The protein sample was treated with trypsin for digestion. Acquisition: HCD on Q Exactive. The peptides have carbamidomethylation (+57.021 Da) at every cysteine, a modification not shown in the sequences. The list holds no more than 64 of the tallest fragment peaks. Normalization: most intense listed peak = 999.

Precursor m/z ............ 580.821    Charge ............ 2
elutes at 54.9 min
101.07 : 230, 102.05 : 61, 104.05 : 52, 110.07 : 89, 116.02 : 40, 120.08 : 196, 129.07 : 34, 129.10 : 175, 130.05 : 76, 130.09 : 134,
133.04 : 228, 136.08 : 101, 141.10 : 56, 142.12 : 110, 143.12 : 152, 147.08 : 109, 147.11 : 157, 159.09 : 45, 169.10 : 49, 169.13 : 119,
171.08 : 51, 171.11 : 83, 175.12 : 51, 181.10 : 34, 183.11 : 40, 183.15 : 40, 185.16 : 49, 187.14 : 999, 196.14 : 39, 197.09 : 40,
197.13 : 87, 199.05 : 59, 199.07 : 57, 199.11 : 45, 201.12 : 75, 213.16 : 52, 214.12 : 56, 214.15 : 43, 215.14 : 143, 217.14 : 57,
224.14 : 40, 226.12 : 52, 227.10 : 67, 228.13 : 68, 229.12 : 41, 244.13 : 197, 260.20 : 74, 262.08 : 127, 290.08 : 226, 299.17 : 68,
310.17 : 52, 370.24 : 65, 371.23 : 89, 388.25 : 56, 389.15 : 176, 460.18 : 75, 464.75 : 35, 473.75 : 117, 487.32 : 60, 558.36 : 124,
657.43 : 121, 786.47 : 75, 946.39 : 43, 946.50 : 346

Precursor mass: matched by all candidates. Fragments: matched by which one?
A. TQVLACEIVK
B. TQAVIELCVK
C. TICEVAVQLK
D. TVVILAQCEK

Answer: C

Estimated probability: 99%
What each peak is: 101.07 = immonium Q; 102.05 = immonium E; 129.10 = y1-H2O; 130.09 = y1-NH3; 133.04 = immonium C(cam); 147.11 = y1; 187.14 = a2; 197.13 = b2-H2O; 215.14 = b2; 260.20 = y2; 299.17 = internal AVQ; 370.24 = y3-H2O; 371.23 = y3-NH3; 388.25 = y3; 389.15 = internal CEV; 460.18 = internal CEVA; 464.75 = y8-H2O++; 473.75 = y8++; 487.32 = y4; 558.36 = y5; 657.43 = y6; 786.47 = y7; 946.50 = y8